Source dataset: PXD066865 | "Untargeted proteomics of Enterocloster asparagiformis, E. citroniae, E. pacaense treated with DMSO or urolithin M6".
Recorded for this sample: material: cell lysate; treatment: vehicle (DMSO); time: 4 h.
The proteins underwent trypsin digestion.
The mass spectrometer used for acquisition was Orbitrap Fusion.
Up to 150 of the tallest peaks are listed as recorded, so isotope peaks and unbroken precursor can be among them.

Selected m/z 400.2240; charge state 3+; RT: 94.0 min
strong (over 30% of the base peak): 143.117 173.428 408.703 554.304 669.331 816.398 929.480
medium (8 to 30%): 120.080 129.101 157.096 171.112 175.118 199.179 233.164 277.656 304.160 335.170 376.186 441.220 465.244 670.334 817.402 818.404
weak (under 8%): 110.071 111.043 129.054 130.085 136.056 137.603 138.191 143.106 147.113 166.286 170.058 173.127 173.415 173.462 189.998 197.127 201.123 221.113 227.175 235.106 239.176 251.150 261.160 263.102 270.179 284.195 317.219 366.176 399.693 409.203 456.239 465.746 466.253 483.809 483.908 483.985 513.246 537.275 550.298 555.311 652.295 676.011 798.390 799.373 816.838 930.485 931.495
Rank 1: VGIIFDLHER 0.99
Intensity explained: 83%
Backbone bonds with an ion: 9 of 9
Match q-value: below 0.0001
Protein: Mannonate dehydratase (ABID13_005307, A0ABV2G5R7)
Precursor neutral mass: 1197.650 Da
Order not shown by the fragments: none
Explained peaks: 110.071 H immonium, 120.080 F immonium, 129.101 a2, 143.117 int. GI-CO, 157.096 b2, 171.112 int. GI, 175.118 y1, 199.179 int. II-CO, 221.113 y3 2+, 227.175 int. II, 233.164 int. IF-CO, 235.106 int. FD-CO, 251.150 int. LH, 261.160 int. IF, 263.102 int. FD, 270.179 b3, 277.656 y4 2+, 284.195 int. GII, 304.160 y2, 335.170 y5 2+, 366.176 int. DLH, 376.186 int. IFD, 408.703 y6 2+, 409.203 y6 2+ 13C, 441.220 y3, 456.239 y7-H2O 2+, 465.244 y7 2+, 465.746 y7 2+ 13C, 513.246 int. FDLH, 537.275 y4-NH3, 550.298 y9 2+, 554.304 y4, 555.311 y4 13C, 669.331 y5, 670.334 y5 13C, 798.390 y6-H2O, 799.373 y6-NH3, 816.398 y6, 817.402 y6 13C, 818.404 y6 13C2, 929.480 y7, 930.485 y7 13C, 931.495 y7 13C2